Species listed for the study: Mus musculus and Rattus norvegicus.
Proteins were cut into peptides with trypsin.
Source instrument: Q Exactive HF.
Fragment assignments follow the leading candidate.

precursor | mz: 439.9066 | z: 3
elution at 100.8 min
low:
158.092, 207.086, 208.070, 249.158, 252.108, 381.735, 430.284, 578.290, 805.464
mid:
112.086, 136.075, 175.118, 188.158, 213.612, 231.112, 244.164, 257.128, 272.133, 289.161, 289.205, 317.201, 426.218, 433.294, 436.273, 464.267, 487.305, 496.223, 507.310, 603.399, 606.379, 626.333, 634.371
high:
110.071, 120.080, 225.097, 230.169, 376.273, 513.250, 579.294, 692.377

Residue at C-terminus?
R = arginine.

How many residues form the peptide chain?
Number of residues: 9.

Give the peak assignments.
175.118 (y1 +R) | 289.161 (y2 +N) | 426.218 (y3 +H) | 213.612 (y3++) | 513.250 (y4 +S) | 257.128 (y4++) | 626.333 (y5 +I) | 317.201 (b1 +(+229.16)-S) | 464.267 (b2 +F) | 579.294 (b3 +D) | 692.377 (b4 +L) | 805.464 (b5 +I) | 158.092 (y1-NH3) | 272.133 (y2-NH3) | 496.223 (y4-NH3) | 289.205 (a1) | 436.273 (a2) | 207.086 (int SH-H2O) | 225.097 (int SH) | 252.108 (int HN) | 110.071 (immonium H) | 112.086 (immonium R-NH3) | 120.080 (immonium F) | 230.169 (tag ion)

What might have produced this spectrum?
(+229.16)-SFDLISHNR (high, 99%)

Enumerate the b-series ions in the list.
b1, b2, b3, b4 and b5.

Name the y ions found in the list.
y1, y2, y3, y4 and y5.

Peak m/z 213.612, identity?
The ion y3++ gives the peak at m/z 213.612; it corresponds to the last 3 residues (HNR), charge 2+.